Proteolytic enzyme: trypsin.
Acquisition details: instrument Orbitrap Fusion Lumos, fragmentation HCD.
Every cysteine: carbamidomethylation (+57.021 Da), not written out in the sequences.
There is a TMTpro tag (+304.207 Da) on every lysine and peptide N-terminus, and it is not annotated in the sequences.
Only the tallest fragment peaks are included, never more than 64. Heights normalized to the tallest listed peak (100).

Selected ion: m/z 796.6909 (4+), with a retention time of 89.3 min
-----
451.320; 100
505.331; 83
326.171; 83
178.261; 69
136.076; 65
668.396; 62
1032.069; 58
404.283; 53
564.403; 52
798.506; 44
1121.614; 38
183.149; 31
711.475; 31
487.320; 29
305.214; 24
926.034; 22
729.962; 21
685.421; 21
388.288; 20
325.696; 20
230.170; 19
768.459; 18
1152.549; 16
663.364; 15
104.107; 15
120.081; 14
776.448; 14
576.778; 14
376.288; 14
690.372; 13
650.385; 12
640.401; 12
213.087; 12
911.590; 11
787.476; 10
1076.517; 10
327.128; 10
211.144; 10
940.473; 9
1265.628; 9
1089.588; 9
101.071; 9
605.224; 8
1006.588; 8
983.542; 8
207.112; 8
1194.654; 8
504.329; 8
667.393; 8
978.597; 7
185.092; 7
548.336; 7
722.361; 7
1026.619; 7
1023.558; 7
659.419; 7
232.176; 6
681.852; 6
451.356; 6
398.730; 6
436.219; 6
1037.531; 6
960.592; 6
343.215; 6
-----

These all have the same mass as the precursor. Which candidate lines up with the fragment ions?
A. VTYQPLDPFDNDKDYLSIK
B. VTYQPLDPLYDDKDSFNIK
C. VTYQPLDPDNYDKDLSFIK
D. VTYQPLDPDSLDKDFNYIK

It is C, VTYQPLDPDNYDKDLSFIK. Totals of matched b and y ions: 11 for A, 11 for B, 18 for C and 13 for D.

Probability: 0.99
Assignments: y1 at 451.320 | y2 at 564.403 | y3 at 711.475 | y4 at 798.506 | y5 at 911.590 | y6 at 1026.619 | y7^2 at 729.962 | y8^2 at 787.476 | y10^2 at 926.034 | y11^2 at 983.542 | y12^2 at 1032.069 | y13^2 at 1089.588 | y15^2 at 1194.654 | b1 at 404.283 | b2 at 505.331 | b3 at 668.396 | b6 at 1006.588 | b7 at 1121.614 | y12-NH3^2 at 1023.558 | b2-H2O at 487.320 | b3-H2O at 650.385 | a1 at 376.288 | a3 at 640.401 | a6 at 978.597 | internal PL-CO at 183.149 | internal DP-CO at 185.092 | internal PL at 211.144 | internal DP at 213.087 | internal PLD at 326.171 | internal PDN at 327.128 | internal DK at 548.336 | internal PDNYD at 605.224 | internal DKD at 663.364 | internal DKDL at 776.448 | Imm-Q at 101.071 | Imm-F at 120.081 | Imm-Y at 136.076 | whole tag at 305.214